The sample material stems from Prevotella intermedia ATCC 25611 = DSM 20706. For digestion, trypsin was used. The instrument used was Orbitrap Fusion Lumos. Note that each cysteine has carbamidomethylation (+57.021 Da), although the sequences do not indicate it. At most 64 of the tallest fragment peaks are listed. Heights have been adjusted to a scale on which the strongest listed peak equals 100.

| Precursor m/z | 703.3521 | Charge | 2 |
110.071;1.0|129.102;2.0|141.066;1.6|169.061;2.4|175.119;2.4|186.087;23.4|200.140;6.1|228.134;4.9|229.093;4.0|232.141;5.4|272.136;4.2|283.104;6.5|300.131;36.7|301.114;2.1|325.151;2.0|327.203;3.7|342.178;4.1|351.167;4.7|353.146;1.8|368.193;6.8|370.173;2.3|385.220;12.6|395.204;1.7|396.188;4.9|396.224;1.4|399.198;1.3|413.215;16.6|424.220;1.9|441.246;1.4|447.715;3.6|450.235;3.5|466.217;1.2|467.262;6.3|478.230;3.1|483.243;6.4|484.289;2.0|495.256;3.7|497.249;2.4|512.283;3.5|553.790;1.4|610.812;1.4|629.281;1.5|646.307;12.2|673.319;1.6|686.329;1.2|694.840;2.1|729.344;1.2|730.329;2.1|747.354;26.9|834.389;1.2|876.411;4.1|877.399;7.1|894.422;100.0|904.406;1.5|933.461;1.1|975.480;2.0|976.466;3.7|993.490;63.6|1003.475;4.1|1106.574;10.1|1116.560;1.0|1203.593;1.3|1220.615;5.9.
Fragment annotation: 175.12 is y1 +R, 232.14 is y2 +G, 483.24 is y4 +NH, 646.31 is y5 +Y, 747.35 is y6 +T, 894.42 is y7 +F, 447.72 is y7^2, 993.49 is y8 +V, 497.25 is y8^2, 1106.57 is y9 +L, 553.79 is y9^2, 1220.62 is y10 +N, 610.81 is y10^2, 186.09 is b2 +AN, 300.13 is b3 +N, 413.22 is b4 +L, 512.28 is b5 +V, 466.22 is y4-NH3, 629.28 is y5-NH3, 729.34 is y6-H2O, 730.33 is y6-NH3, 876.41 is y7-H2O, 877.40 is y7-NH3, 975.48 is y8-H2O, 976.47 is y8-NH3, 1203.59 is y10-NH3, 169.06 is b2-NH3, 283.10 is b3-NH3, 395.20 is b4-H2O, 396.19 is b4-NH3, 495.26 is b5-NH3, 272.14 is a3, 385.22 is a4, 484.29 is a5, 694.84 is p-NH3^2, 200.14 is internal NL-CO, 228.13 is internal NL, 229.09 is internal NN, 327.20 is internal NLV, 342.18 is internal NNL, 441.25 is internal NNLV, 110.07 is imm(H)
Putative IDs:
1. ANNLVFTYNHGR [0.99]
Modified residues: none
Formula: C62H92N20O18
Error: -0.1 ppm
Explained intensity: 89%
Bonds covered: 9 of 11
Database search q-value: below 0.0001
Neutral mass: 1404.690 Da
Stretches of unproven order: A1-N2, N9-H10